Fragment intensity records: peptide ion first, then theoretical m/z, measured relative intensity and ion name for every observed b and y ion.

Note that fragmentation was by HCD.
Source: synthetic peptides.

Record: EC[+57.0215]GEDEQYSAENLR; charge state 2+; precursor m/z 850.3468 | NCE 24
```
Peak: 175.119, Intensity: 0.14 <y(1)>
Peak: 288.203, Intensity: 0.10 <y(2)>
Peak: 290.081, Intensity: 0.25 <b(2)>
Peak: 347.102, Intensity: 0.07 <b(3)>
Peak: 402.246, Intensity: 0.26 <y(3)>
Peak: 476.145, Intensity: 0.08 <b(4)>
Peak: 531.289, Intensity: 0.30 <y(4)>
Peak: 591.172, Intensity: 0.08 <b(5)>
Peak: 602.326, Intensity: 0.35 <y(5)>
Peak: 689.358, Intensity: 1.00 <y(6)>
Peak: 705.810, Intensity: 0.06 <y(12)^2>
Peak: 720.214, Intensity: 0.07 <b(6)>
Peak: 785.826, Intensity: 0.10 <y(13)^2>
Peak: 848.273, Intensity: 0.11 <b(7)>
Peak: 852.421, Intensity: 0.81 <y(7)>
Peak: 980.480, Intensity: 0.39 <y(8)>
Peak: 1011.336, Intensity: 0.08 <b(8)>
Peak: 1098.368, Intensity: 0.03 <b(9)>
Peak: 1109.522, Intensity: 0.20 <y(9)>
Peak: 1169.405, Intensity: 0.02 <b(10)>
Peak: 1224.549, Intensity: 0.29 <y(10)>
Peak: 1298.448, Intensity: 0.02 <b(11)>
Peak: 1353.592, Intensity: 0.05 <y(11)>
Peak: 1410.613, Intensity: 0.27 <y(12)>
Peak: 1525.575, Intensity: 0.01 <b(13)>
```